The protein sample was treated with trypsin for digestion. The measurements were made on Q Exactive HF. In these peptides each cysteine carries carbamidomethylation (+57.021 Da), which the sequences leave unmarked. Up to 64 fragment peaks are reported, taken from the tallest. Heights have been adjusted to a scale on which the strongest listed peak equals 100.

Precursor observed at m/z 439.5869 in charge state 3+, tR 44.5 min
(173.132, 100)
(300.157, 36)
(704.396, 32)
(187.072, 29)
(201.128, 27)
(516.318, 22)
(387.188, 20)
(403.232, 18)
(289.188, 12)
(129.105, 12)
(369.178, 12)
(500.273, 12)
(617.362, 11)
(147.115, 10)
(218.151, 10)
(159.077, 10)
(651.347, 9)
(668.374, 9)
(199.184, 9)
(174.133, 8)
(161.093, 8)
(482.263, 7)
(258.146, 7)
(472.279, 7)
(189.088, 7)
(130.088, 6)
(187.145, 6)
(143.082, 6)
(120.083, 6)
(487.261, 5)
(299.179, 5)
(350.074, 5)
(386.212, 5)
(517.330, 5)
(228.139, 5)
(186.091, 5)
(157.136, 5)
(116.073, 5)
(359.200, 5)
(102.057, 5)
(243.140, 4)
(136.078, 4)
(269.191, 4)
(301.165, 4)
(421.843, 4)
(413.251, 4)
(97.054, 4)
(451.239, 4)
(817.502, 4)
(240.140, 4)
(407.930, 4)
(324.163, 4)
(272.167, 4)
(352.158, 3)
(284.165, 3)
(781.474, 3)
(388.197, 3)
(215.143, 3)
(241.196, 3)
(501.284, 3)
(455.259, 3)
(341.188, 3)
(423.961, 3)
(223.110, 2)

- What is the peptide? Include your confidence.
    SLGELISTLNAAK (prob. 0.99)

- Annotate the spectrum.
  [(147.115, "y1"), (218.151, "y2"), (289.188, "y3"), (403.232, "y4"), (516.318, "y5"), (617.362, "y6"), (704.396, "y7"), (258.146, "b3"), (387.188, "b4"), (500.273, "b5"), (130.088, "y1-NH3"), (369.178, "b4-H2O"), (482.263, "b5-H2O"), (173.132, "a2"), (472.279, "a5"), (143.082, "internal AA"), (159.077, "internal GE-CO"), (161.093, "internal ST-CO"), (187.072, "internal GE"), (189.088, "internal ST"), (300.157, "internal LGE")]

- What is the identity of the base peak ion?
  Peak at m/z 173.132, assigned a2: the first 2 residues (SL), charge 1+, minus CO.

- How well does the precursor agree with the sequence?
  Taking 439.5855 as the calculated m/z, the error equals +3.1 ppm.

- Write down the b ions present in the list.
  b3, b4 and b5.

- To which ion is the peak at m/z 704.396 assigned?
  Peak at m/z 704.396, assigned y7: the last 7 residues (STLNAAK), charge 1+.